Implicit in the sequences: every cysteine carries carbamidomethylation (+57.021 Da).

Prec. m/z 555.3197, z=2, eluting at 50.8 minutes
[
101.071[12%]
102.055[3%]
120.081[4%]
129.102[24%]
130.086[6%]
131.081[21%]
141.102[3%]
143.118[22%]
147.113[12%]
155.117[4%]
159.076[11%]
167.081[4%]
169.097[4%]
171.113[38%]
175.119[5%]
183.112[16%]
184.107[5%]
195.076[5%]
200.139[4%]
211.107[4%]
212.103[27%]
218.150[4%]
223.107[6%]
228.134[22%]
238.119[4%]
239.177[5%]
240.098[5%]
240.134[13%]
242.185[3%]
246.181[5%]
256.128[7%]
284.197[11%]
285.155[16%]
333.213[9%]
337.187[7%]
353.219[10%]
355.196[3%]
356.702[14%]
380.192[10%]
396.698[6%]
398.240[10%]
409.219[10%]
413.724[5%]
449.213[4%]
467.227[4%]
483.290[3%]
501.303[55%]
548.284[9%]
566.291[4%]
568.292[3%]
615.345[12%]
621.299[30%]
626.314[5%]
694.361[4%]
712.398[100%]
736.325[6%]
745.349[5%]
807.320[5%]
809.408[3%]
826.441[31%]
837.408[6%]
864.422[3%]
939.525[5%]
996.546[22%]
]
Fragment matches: 129.102 [y1-H2O], 130.086 [y1-NH3], 131.081 [internal AS-CO], 141.102 [internal PA-CO], 143.118 [a2], 147.113 [y1], 159.076 [internal AS], 169.097 [internal PA], 171.113 [b2], 184.107 [internal NP-CO], 200.139 [internal LN-CO], 212.103 [internal NP], 228.134 [internal LN], 238.119 [internal PAS-H2O], 246.181 [y2], 256.128 [internal PAS], 284.197 [b3], 285.155 [internal GLN], 333.213 [y3], 355.196 [internal PASV], 356.702 [y7²⁺], 380.192 [internal PNPA], 398.240 [b4], 413.724 [y8²⁺], 467.227 [internal PNPAS], 483.290 [y5-H2O], 501.303 [y5], 566.291 [internal PNPASV], 615.345 [y6], 712.398 [y7], 809.408 [y8-NH3], 826.441 [y8], 939.525 [y9], 996.546 [y10]
Putative IDs:
* IGLNPNPASVK	0.99
Chemical formula: C49H84N14O15
Backbone bonds with an ion: 9 of 10

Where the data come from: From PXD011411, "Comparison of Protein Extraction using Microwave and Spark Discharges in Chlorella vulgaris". The biological source of the sample is Chlorella vulgaris. Sample details: material: whole cells; treatment: spark discharge; extract: pellet; time: directly processed. Protease for the digest: trypsin. Tandem mass spectra were obtained on Q Exactive by means of HCD fragmentation.